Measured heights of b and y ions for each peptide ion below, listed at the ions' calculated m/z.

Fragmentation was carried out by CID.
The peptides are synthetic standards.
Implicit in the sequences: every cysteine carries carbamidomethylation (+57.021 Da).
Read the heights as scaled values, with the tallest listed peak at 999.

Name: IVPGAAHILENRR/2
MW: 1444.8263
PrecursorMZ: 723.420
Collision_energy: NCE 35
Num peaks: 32
213.160 7 b2
310.213 22 b3
323.687 7 b7^2+
331.220 30 y2
367.234 6 b4
380.229 6 b8^2+
438.271 19 b5
445.263 92 y3
469.270 34 y7^2+
501.293 23 b10^2+
504.789 47 y8^2+
509.308 34 b6
540.307 53 y9^2+
558.314 73 b11^2+
568.818 30 y10^2+
574.306 55 y4
617.344 999 y11^2+
636.365 30 b12^2+
646.367 87 b7
666.878 148 y12^2+
687.390 121 y5
759.451 38 b8
800.474 28 y6
872.535 43 b9
937.533 25 y7
1001.578 146 b10
1008.570 6 y8
1079.607 8 y9
1115.621 21 b11
1136.628 12 y10
1233.681 57 y11
1271.722 145 b12

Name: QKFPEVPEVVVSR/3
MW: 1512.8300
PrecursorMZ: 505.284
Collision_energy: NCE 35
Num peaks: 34
175.119 12 y1
181.113 3 y3^2+
202.618 2 b3^2+
230.648 10 y4^2+
251.145 1 b4^2+
257.161 5 b2
262.151 29 y2
280.182 12 y5^2+
315.666 3 b5^2+
361.219 69 y3
365.200 89 b6^2+
393.229 999 y7^2+
404.229 8 b3
413.727 27 b7^2+
442.764 20 y8^2+
460.288 94 y4
478.248 32 b8^2+
501.282 2 b4
527.782 52 b9^2+
555.811 19 y10^2+
559.356 81 y5
577.316 49 b10^2+
626.850 87 b11^2+
629.346 44 y11^2+
630.325 20 b5
670.366 8 b12^2+
688.399 21 y6
693.393 12 y12^2+
729.393 208 b6
785.452 129 y7
826.446 2 b7
884.520 1 y8
955.488 3 b8
1054.557 1 b9

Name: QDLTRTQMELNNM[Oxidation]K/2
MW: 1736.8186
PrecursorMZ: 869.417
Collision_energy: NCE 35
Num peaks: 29
294.148 40 y2
408.191 102 y3
422.220 14 b7^2+
458.225 39 b4
512.234 6 y8^2+
522.234 84 y4
552.261 10 b9^2+
562.757 28 y9^2+
614.326 27 b5
635.318 122 y5
640.808 35 y10^2+
691.332 56 y11^2+
715.373 91 b6
747.874 427 y12^2+
764.361 199 y6
796.364 227 b13^2+
805.387 999 y13^2+
843.432 176 b7
895.401 45 y7
974.472 99 b8
1023.460 16 y8
1103.515 272 b9
1124.507 39 y9
1216.599 165 b10
1280.609 12 y10
1330.642 69 b11
1381.656 5 y11
1444.685 48 b12
1591.720 26 b13

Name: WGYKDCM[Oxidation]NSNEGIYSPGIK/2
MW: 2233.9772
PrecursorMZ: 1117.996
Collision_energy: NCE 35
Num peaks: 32
317.218 18 y3
407.171 195 b3
414.271 999 y4
501.303 608 y5
535.266 67 b4
636.742 7 b10^2+
639.820 14 y12^2+
650.293 339 b5
664.366 642 y6
713.338 13 y13^2+
777.451 117 y7
793.353 32 y14^2+
810.324 101 b6
834.472 716 y8
850.866 22 y15^2+
914.914 151 y16^2+
957.359 104 b7
959.890 105 b16^2+
963.515 214 y9
1044.943 70 b18^2+
1071.402 222 b8
1158.434 90 b9
1164.589 262 y11
1272.477 139 b10
1278.632 233 y12
1401.520 267 b11
1425.668 71 y13
1571.625 210 b13
1585.698 241 y14
1700.725 201 y15
1734.689 166 b14
1828.820 11 y16

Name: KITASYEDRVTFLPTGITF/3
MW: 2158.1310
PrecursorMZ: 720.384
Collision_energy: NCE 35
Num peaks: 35
242.186 2 b2
251.155 1 b5^2+
267.134 92 y2
343.234 1 b3
380.218 4 y3
397.208 1 b7^2+
414.271 1 b4
437.239 2 y4
501.303 1 b5
532.772 4 b9^2+
538.287 8 y5
582.306 20 b10^2+
632.830 25 b11^2+
635.340 118 y6
664.366 3 b6
683.872 13 y12^2+
706.364 107 b12^2+
748.393 41 y13^2+
748.424 41 y7
762.906 386 b13^2+
793.409 3 b7
811.433 10 b14^2+
861.957 43 b15^2+
890.467 91 b16^2+
895.492 8 y8
908.436 5 b8
947.009 999 b17^2+
959.483 1 y17^2+
996.540 9 y9
997.533 255 b18^2+
1016.025 5 y18^2+
1095.609 1 y10
1163.605 2 b10
1411.722 1 b12
1495.779 1 y13

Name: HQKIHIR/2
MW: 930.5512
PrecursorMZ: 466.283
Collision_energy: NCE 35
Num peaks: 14
175.119 86 y1
254.156 3 b4^2+
266.125 315 b2
288.203 93 y2
379.227 20 b6^2+
394.220 49 b3
397.753 242 y6^2+
425.262 257 y3
507.304 22 b4
538.346 300 y4
644.363 29 b5
666.441 999 y5
757.447 83 b6
794.500 323 y6

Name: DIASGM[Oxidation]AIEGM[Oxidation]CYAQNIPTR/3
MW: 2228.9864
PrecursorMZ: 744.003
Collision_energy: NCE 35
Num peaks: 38
229.118 33 b2
276.167 16 y2
300.155 48 b3
373.219 999 y3
387.187 30 b4
400.225 18 y7^2+
444.209 17 b5
486.303 160 y4
561.772 68 y9^2+
591.244 94 b6
600.346 187 y5
635.289 102 y10^2+
662.281 135 b7
663.800 158 y11^2+
728.321 675 y12^2+
728.405 675 y6
775.365 276 b8
784.863 65 y13^2+
799.442 209 y7
820.382 142 y14^2+
893.900 92 y15^2+
904.408 282 b9
922.410 99 y16^2+
961.430 41 b10
962.505 57 y8
965.926 143 y17^2+
1001.445 505 y18^2+
1108.465 61 b11
1122.536 36 y9
1268.496 41 b12
1269.571 22 y10
1326.593 2 y11
1431.559 15 b13
1455.635 3 y12
1502.596 20 b14
1568.720 2 y13
1630.655 6 b15
1857.782 1 b17

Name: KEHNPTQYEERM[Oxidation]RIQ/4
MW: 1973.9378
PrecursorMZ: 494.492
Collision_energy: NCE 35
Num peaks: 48
147.076 4 y1
198.106 1 b3^2+
236.454 1 b6^3+
240.471 13 y5^3+
255.127 67 b4^2+
258.145 21 b2
260.160 2 y2
279.140 4 b7^3+
282.152 1 y4^2+
303.653 23 b5^2+
333.495 1 b8^3+
354.177 212 b6^2+
360.203 46 y5^2+
376.509 1 b9^3+
380.854 25 y8^3+
395.204 68 b3
416.262 19 y3
418.206 75 b7^2+
419.523 1 b10^3+
423.540 6 y9^3+
424.724 433 y6^2+
457.222 24 y10^3+
489.245 20 y7^2+
489.573 20 y11^3+
499.738 19 b8^2+
509.247 55 b4
520.568 4 b12^3+
527.588 98 y12^3+
563.297 14 y4
564.259 150 b9^2+
570.777 360 y8^2+
572.602 16 b13^3+
573.274 39 y13^3+
606.299 6 b5
610.297 66 b14^3+
616.288 103 y14^3+
628.781 7 b10^2+
634.806 999 y9^2+
685.330 183 y10^2+
706.831 1 b11^2+
707.347 9 b6
719.398 3 y5
733.856 144 y11^2+
790.878 28 y12^2+
835.406 3 b7
848.441 2 y6
1140.547 1 y8
1256.554 1 b10

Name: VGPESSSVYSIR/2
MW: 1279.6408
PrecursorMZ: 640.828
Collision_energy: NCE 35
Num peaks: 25
254.150 3 b3
288.203 16 y2
362.703 1 y6^2+
375.235 77 y3
383.193 45 b4
406.219 2 y7^2+
449.735 5 y8^2+
470.225 17 b5
514.256 1 y9^2+
538.298 151 y4
557.257 15 b6
562.783 999 y10^2+
591.293 212 y11^2+
637.367 6 y5
644.289 3 b7
724.399 123 y6
743.357 24 b8
811.431 174 y7
898.463 211 y8
906.420 23 b9
993.452 6 b10
1027.505 23 y9
1106.536 10 b11
1124.558 12 y10
1181.580 13 y11

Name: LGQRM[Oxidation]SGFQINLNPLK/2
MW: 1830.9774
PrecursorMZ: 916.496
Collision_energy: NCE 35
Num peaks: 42
260.197 7 y2
299.171 4 b3
357.250 422 y3
447.219 41 b8^2+
455.272 97 b4
470.285 13 y8^2+
471.293 186 y4
511.248 39 b9^2+
543.819 10 y9^2+
567.790 44 b10^2+
572.330 13 y10^2+
584.377 101 y5
602.308 49 b5
615.846 32 y11^2+
624.811 66 b11^2+
681.353 171 b12^2+
689.340 57 b6
689.363 57 y12^2+
698.420 298 y6
738.375 130 b13^2+
746.361 76 b7
767.414 76 y13^2+
786.901 263 b14^2+
811.504 282 y7
831.443 81 y14^2+
843.443 171 b15^2+
859.954 171 y15^2+
893.430 263 b8
939.562 93 y8
1021.488 200 b9
1086.631 74 y9
1134.572 423 b10
1143.652 99 y10
1230.684 75 y11
1248.615 170 b11
1361.699 356 b12
1377.719 49 y12
1475.742 999 b13
1533.821 3 y13
1572.795 17 b14
1661.879 1 y14
1685.879 34 b15

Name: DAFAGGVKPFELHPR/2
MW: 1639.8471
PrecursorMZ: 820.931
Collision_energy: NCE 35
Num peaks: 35
272.172 51 y2
334.140 36 b3
405.177 19 b4
409.231 45 y3
422.222 3 b9^2+
448.243 11 y7^2+
462.198 17 b5
512.290 48 y8^2+
519.220 78 b6
522.315 160 y4
560.277 8 b11^2+
590.335 70 y10^2+
618.288 158 b7
618.846 158 y11^2+
651.357 37 y5
654.365 116 y12^2+
685.349 13 b13^2+
727.899 189 y13^2+
733.875 6 b14^2+
746.383 17 b8
763.417 385 y14^2+
798.426 50 y6
843.436 10 b9
895.478 999 y7
990.504 13 b10
1023.573 465 y8
1119.547 70 b11
1122.642 64 y9
1179.663 64 y10
1232.631 32 b12
1236.685 162 y11
1307.722 53 y12
1369.690 125 b13
1454.790 2 y13
1466.743 10 b14

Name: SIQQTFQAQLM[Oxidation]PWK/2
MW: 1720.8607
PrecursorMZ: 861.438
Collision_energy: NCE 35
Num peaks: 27
329.182 36 b3
333.192 47 y2
430.245 958 y3
445.234 8 y7^2+
457.241 42 b4
509.263 4 y8^2+
558.288 143 b5
577.280 522 y4
633.321 12 y10^2+
690.364 351 y5
697.350 67 y11^2+
705.357 123 b6
761.380 506 y12^2+
818.423 449 y6
833.415 358 b7
889.460 488 y7
904.452 225 b8
1017.519 421 y8
1032.511 149 b9
1145.595 398 b10
1164.587 488 y9
1265.635 263 y10
1292.630 999 b11
1389.683 16 b12
1393.693 153 y11
1521.752 10 y12
1575.762 161 b13